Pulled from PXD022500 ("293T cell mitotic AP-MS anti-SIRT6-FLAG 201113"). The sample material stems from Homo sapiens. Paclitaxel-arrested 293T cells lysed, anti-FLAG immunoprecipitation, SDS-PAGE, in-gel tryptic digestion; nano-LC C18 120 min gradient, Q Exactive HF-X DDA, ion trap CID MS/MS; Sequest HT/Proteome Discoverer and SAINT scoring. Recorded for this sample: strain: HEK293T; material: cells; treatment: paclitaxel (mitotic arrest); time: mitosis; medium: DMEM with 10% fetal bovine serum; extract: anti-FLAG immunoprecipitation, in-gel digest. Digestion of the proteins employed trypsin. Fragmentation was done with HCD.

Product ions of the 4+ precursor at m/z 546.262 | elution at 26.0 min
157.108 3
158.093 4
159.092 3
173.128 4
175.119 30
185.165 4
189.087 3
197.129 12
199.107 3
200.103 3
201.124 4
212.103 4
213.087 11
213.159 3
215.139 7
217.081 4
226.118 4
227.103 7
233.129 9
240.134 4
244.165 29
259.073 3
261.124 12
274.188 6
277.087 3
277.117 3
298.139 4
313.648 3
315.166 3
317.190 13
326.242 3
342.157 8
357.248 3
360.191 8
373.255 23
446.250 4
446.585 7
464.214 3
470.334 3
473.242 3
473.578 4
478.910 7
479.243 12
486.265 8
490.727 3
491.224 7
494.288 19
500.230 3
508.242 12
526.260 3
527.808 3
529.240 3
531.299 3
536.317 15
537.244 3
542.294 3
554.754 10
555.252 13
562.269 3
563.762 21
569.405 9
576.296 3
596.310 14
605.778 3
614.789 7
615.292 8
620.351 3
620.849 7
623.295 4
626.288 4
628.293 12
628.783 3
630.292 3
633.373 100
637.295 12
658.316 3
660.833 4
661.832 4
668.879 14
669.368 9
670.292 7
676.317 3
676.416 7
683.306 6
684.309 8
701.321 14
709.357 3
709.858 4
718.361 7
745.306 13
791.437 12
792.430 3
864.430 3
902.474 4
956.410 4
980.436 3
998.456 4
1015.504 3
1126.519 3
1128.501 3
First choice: (cam)-EKDRDPEAQFEM(ox)PYVVR [possible, 55%]; alternatively EK(cam)DRDPEAQFEM(ox)PYVVR [unlikely, 5%]
Precursor neutral mass: 2181.019 Da
Annotated peaks under the best match: 157.108 (y1-H2O), 158.093 (y1-NH3), 175.119 (y1), 199.107 (internal-PE-CO), 200.103 (internal-AQ), 213.087 (internal-DP), 227.103 (internal-PE), 233.129 (internal-PY-CO), 259.073 (internal-EM(ox)-H2O), 261.124 (internal-PY), 274.188 (y2), 277.087 (internal-EM(ox)), 277.117 (internal-FE), 298.139 (b2-NH3), 315.166 (b2), 317.190 (y5^2), 342.157 (b5-H2O^2), 360.191 (internal-PYV), 373.255 (y3), 464.214 (b7^2), 490.727 (b8-H2O^2), 491.224 (b8-NH3^2), 536.317 (y4), 554.754 (b9-H2O^2), 555.252 (b9-NH3^2), 563.762 (b9^2), 623.295 (y15^3), 628.293 (b10-H2O^2), 628.783 (b10-NH3^2), 633.373 (y5), 637.295 (b10^2), 683.306 (b5-H2O), 701.321 (b5), 980.436 (b8-H2O), 998.456 (b8), 1126.519 (b9)